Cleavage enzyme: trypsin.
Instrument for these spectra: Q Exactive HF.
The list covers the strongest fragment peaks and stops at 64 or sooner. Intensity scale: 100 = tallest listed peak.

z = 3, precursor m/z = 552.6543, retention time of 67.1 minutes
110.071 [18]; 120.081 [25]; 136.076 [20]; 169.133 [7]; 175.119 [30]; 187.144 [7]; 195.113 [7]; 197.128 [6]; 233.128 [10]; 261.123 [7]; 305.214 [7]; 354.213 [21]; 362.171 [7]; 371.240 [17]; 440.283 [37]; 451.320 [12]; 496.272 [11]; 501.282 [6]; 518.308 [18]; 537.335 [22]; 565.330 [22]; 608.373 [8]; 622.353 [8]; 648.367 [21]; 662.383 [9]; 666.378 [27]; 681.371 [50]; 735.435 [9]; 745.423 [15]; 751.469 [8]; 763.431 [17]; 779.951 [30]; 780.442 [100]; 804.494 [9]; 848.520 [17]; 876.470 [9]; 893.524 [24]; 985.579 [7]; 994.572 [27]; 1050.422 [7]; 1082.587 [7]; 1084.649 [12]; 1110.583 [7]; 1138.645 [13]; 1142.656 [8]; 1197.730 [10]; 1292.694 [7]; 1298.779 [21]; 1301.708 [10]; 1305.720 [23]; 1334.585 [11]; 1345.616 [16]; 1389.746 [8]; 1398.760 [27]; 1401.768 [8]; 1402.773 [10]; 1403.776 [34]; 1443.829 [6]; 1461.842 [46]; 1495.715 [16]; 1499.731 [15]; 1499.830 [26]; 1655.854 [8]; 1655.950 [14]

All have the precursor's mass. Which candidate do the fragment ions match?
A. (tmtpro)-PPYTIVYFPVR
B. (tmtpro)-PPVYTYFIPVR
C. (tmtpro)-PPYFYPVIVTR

A, sequence (tmtpro)-PPYTIVYFPVR. Match counts for b and y ions: 10 for A, 2 for B and 3 for C.

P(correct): 0.99
Annotation: 120.081 = imm(F), 136.076 = imm(Y), 175.119 = y1, 305.214 = tag ion, 354.213 = y3-NH3, 362.171 = internal-PYT, 371.240 = y3, 501.282 = y4-NH3, 518.308 = y4, 662.383 = b3, 681.371 = y5, 735.435 = a4, 745.423 = b4-H2O, 763.431 = b4, 780.442 = y6, 893.524 = y7, 994.572 = y8, 1138.645 = b7, 1655.950 = parent